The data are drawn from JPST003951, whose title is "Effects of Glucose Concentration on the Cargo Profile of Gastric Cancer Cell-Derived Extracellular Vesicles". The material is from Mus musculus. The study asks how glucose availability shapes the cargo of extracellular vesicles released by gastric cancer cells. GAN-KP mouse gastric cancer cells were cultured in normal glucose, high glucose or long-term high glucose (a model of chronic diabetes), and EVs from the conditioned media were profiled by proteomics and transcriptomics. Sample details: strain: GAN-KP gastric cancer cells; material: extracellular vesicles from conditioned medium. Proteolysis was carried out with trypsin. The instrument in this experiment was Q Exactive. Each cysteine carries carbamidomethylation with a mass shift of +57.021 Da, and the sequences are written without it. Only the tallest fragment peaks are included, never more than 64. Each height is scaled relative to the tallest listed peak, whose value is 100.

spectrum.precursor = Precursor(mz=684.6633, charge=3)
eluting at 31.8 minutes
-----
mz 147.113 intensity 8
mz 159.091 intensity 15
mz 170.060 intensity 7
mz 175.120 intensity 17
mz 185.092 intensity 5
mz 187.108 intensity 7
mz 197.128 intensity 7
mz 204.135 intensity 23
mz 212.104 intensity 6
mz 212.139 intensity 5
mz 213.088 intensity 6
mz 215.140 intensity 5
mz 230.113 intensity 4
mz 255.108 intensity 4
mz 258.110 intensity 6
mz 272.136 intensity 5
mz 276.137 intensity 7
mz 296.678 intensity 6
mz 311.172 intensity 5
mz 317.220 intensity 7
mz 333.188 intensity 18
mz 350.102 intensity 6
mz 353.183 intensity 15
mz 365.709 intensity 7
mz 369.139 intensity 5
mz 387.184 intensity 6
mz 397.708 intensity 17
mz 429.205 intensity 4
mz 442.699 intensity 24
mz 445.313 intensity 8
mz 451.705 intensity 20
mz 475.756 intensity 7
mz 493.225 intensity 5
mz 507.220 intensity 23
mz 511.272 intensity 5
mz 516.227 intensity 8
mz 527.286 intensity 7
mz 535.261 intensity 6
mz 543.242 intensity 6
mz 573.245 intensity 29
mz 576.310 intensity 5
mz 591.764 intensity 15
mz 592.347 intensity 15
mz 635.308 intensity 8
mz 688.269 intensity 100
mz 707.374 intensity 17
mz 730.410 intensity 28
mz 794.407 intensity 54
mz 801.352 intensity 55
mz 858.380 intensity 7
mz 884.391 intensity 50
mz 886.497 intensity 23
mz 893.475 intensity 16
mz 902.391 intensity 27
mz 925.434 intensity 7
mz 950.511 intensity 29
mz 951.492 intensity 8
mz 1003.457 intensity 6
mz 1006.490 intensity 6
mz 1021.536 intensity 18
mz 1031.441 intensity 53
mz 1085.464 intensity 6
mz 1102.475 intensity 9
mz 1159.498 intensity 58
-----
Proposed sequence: DRWDDLTEAGVSDM(+15.99)KLGK (very high)
Mods: oxidation on M14
Molecular formula: C86H138N24O32S
Bonds covered: 15 of 17
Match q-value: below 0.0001
Source protein: Podocalyxin (Podxl, Q9R0M4)
Order not shown by the fragments: D1-R2, W3-D4
Identified fragments:
147.11: y1+
159.09: immonium W
187.11: y2-NH3+
197.13: int(LT-H2O)
204.14: y2+
215.14: int(LT)
255.11: b2-NH3+
258.11: int(EAG)
272.14: b2+
276.14: int(M(+15.99)K)
296.68: y5++
317.22: y3+
350.10: int(SDM(+15.99))
365.71: y7-CH4SO++
397.71: y7++
442.70: b7-H2O++
445.31: y4+
451.71: b7++
475.76: y9++
507.22: b8-H2O++
511.27: y10++
516.23: b8++
573.25: b4+
592.35: y5+
688.27: b5+
707.37: y6+
730.41: y7-CH4SO+
794.41: y7+
801.35: b6+
884.39: b7-H2O+
886.50: y9-CH4SO+
893.48: y8+
902.39: b7+
950.51: y9+
1021.54: y10+
1031.44: b8+
1085.46: b9-NH3+
1102.48: b9+
1159.50: b10+